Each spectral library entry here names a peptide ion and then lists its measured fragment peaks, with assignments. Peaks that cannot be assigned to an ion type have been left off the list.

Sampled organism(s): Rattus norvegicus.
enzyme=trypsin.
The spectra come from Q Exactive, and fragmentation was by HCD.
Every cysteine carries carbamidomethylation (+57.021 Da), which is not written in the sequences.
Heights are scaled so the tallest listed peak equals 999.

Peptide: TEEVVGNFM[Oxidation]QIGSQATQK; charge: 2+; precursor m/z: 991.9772
mz:203.103 intensity:223 label:a2
mz:231.097 intensity:623 label:b2
mz:257.159 intensity:138 label:y2-H2O
mz:258.144 intensity:105 label:y2-NH3
mz:360.140 intensity:999 label:b3
mz:376.218 intensity:193 label:y3
mz:431.209 intensity:182 label:a4
mz:441.197 intensity:93 label:b4-H2O
mz:447.255 intensity:187 label:y4
mz:459.207 intensity:677 label:b4
mz:540.262 intensity:108 label:b5-H2O
mz:558.275 intensity:177 label:b5
mz:662.349 intensity:108 label:y6
mz:719.368 intensity:732 label:y7
mz:832.441 intensity:204 label:y8
mz:943.480 intensity:132 label:y9-NH3
mz:960.509 intensity:287 label:y9
mz:1043.540 intensity:81 label:y10-CH4SO
mz:1107.537 intensity:163 label:y10
mz:1190.608 intensity:130 label:y11-CH4SO
mz:1247.573 intensity:91 label:b11-NH3
mz:1254.604 intensity:137 label:y11
mz:1361.673 intensity:313 label:y13-CH4SO
mz:1368.642 intensity:92 label:y12
mz:1369.635 intensity:125 label:y12 isotope
mz:1408.647 intensity:136 label:b13
mz:1425.679 intensity:666 label:y13
mz:1524.756 intensity:272 label:y14
mz:1623.794 intensity:76 label:y15
Estimated confidence: high, 99%

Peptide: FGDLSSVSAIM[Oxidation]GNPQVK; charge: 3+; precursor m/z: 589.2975
mz:147.113 intensity:346 label:y1
mz:177.102 intensity:176 label:a2
mz:201.123 intensity:254 label:internal-LS
mz:205.066 intensity:120 label:internal-M[Oxidation]G
mz:205.098 intensity:223 label:b2
mz:226.118 intensity:654 label:internal-PQ
mz:246.181 intensity:249 label:y2
mz:319.108 intensity:247 label:internal-M[Oxidation]GN
mz:320.123 intensity:748 label:b3
mz:325.188 intensity:299 label:internal-PQV
mz:373.174 intensity:105 label:internal-GDLS
mz:471.291 intensity:976 label:y4
mz:502.232 intensity:113 label:b5-H2O
mz:642.357 intensity:946 label:y6
mz:688.335 intensity:165 label:b7-H2O
mz:725.396 intensity:514 label:y7-CH4SO
mz:775.373 intensity:126 label:b8-H2O
mz:789.389 intensity:999 label:y7
mz:846.387 intensity:123 label:b9-H2O
mz:864.423 intensity:287 label:b9
mz:902.470 intensity:345 label:y8
mz:1060.538 intensity:137 label:y10
Estimated confidence: high, 99%

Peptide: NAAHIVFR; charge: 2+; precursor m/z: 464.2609
mz:158.092 intensity:641 label:a2
mz:175.119 intensity:999 label:y1
mz:186.087 intensity:617 label:b2
mz:240.097 intensity:135 label:b3-NH3
mz:305.162 intensity:176 label:y2-NH3
mz:322.188 intensity:240 label:y2
mz:336.203 intensity:217 label:y5++
mz:421.257 intensity:669 label:y3
mz:534.339 intensity:857 label:y4
mz:671.404 intensity:665 label:y5
mz:742.437 intensity:482 label:y6
Estimated confidence: high, 99%